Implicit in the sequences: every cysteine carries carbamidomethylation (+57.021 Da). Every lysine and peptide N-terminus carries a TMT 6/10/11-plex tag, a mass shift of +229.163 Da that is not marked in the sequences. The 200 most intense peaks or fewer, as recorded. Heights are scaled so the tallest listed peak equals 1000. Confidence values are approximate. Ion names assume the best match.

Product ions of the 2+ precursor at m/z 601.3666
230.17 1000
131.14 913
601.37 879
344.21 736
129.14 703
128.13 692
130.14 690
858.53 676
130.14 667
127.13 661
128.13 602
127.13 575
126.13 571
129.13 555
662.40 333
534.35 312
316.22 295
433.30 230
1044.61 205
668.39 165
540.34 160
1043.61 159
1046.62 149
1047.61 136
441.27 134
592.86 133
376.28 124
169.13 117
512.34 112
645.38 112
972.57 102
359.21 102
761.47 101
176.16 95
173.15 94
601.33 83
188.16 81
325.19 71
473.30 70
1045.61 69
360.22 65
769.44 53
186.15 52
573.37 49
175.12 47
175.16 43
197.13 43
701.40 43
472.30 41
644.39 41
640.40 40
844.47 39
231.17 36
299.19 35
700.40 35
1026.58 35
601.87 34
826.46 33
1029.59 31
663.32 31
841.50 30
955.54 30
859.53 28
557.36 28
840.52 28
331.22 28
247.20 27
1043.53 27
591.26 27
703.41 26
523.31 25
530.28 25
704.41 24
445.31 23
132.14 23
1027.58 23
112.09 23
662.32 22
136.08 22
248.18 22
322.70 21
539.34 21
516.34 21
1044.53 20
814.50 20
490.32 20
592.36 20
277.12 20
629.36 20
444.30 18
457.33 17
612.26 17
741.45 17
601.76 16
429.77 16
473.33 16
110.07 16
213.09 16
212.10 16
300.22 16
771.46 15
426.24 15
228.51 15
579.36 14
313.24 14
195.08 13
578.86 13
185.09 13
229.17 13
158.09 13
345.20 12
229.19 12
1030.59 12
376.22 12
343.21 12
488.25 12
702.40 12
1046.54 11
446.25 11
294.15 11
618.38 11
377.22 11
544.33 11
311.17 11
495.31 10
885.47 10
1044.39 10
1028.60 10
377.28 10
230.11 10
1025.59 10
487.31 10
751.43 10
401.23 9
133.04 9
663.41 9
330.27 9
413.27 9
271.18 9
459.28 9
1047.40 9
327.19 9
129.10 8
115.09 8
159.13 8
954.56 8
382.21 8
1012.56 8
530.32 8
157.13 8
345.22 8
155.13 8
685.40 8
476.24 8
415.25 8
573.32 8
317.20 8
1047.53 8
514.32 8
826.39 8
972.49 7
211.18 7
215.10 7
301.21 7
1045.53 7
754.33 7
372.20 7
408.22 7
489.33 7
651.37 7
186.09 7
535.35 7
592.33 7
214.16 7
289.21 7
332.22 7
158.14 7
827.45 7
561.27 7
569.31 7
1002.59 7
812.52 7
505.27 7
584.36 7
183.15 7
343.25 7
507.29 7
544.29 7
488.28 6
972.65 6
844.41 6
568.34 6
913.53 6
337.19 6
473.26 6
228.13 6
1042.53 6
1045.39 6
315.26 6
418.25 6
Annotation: 376.28 is y1 | 433.30 is y2 | 534.35 is y3 | 662.40 is y4 | 761.47 is y5 | 858.53 is y6 | 429.77 is y6^2+ | 344.21 is b1 | 441.27 is b2 | 540.34 is b3 | 668.39 is b4 | 769.44 is b5 | 826.46 is b6 | 516.34 is y3-H2O | 644.39 is y4-H2O | 645.38 is y4-NH3 | 322.70 is y4-H2O^2+ | 840.52 is y6-H2O | 841.50 is y6-NH3 | 523.31 is b3-NH3 | 651.37 is b4-NH3 | 751.43 is b5-H2O | 316.22 is a1 | 413.27 is a2 | 512.34 is a3 | 640.40 is a4 | 741.45 is a5 | 592.36 is precursor-H2O^2+ | 592.86 is precursor-NH3^2+ | 601.37 is precursor^2+ | 169.13 is int(PV-CO) | 197.13 is int(PV) | 212.10 is int(QT-H2O) | 228.13 is int(VQ) | 230.11 is int(QT) | 325.19 is int(PVQ) | 426.24 is int(PVQT) | 230.17 is cleaved tag | 126.13 is tag reporter | 127.13 is tag reporter | 127.13 is tag reporter | 128.13 is tag reporter | 128.13 is tag reporter | 129.13 is tag reporter | 129.14 is tag reporter | 130.14 is tag reporter | 130.14 is tag reporter | 131.14 is tag reporter | 132.14 is tag reporter iso1 | 231.17 is cleaved tag iso1 | 345.22 is b1 iso1 | 377.28 is y1 iso1 | 535.35 is y3 iso1 | 601.87 is precursor^2+ iso1 | 663.41 is y4 iso1 | 859.53 is y6 iso1
Rank 1: NPVQTGK, probability 99%
Modifications: only the fixed ones | Elemental formula: C47[13C]8H94N12[15N]2O15 | Theoretical neutral mass: 1200.7232 Da | Intensity explained: 80% | Source protein: Reticulon-like protein 1 (RTN1, Q04947) | Precursor neutral mass: 1200.719 Da | Residues whose order the peaks leave open: none

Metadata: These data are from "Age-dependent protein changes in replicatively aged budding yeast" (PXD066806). The sample under study is from Saccharomyces cerevisiae. Recorded for this sample: strain: BY4743 (diploid); material: isolated nuclei. Proteolytic enzyme: trypsin. Run on Q Exactive.